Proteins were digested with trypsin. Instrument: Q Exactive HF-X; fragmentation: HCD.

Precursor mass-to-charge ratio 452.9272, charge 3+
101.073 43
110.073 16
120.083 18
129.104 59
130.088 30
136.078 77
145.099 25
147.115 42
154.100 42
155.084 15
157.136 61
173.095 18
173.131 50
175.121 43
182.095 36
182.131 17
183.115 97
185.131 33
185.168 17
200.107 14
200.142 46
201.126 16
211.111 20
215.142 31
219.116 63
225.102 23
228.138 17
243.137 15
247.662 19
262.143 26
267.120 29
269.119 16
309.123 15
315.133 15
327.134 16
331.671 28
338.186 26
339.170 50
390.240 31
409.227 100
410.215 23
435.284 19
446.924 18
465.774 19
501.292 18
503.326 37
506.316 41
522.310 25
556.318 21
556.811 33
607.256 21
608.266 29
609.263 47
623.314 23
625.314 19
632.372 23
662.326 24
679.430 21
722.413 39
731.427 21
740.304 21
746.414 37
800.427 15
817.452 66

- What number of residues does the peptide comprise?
  Length: 12 residues.

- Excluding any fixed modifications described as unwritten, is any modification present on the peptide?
  None to report.

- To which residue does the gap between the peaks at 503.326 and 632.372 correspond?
  The spacing of 129.046 matches glutamate (E), whose residue mass is 129.043.

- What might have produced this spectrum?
  QVQAIANEIKDK
ID confidence: very high

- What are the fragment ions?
  a1 (101.073); y1-H2O (129.104); y1-NH3 (130.088); y1 (147.115); a2 (200.142); b2-NH3 (211.111); b2 (228.138); y2 (262.143); int(ANE) (315.133); b3-H2O (338.186); b3-NH3 (339.170); y3 (390.240); y7²⁺ (409.227); precursor-H2O³⁺ (446.924); y8²⁺ (465.774); y9²⁺ (501.292); y4 (503.326); b5-H2O (522.310); y10-H2O²⁺ (556.318); y10-NH3²⁺ (556.811); y5 (632.372); y6 (746.414); y7-NH3 (800.427); y7 (817.452)

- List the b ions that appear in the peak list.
  b2.

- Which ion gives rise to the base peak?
  The annotation at m/z 409.227 is y7²⁺, which stands for the last 7 residues (ANEIKDK), charge 2+.